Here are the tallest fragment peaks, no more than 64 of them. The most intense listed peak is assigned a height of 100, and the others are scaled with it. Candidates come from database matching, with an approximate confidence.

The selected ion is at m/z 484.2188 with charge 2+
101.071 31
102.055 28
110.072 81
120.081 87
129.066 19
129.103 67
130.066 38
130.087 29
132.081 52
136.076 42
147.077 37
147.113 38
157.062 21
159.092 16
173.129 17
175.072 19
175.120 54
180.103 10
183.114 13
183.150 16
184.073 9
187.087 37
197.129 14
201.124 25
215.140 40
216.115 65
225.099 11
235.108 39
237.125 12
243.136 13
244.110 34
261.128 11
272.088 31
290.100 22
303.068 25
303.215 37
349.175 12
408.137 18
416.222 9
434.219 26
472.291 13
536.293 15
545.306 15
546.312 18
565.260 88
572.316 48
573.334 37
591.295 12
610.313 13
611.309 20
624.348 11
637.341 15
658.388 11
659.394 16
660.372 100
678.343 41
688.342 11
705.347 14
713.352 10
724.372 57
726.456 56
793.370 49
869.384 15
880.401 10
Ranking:
  SSDIMQMR [90%]
Mods: none | Theoretical neutral mass: 966.4263 Da | Error: -3.3 ppm | Observed mass: 966.423 Da
Assignments: 101.071 = imm Q, 147.077 = a2, 157.062 = b2-H2O, 175.072 = b2, 175.120 = y1, 272.088 = b3-H2O, 290.100 = b3, 434.219 = y3, 565.260 = y4, 678.343 = y5, 793.370 = y6, 880.401 = y7

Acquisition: This sample is of Saccharomyces cerevisiae origin. Proteolysis was carried out with trypsin. The fragments were produced by HCD.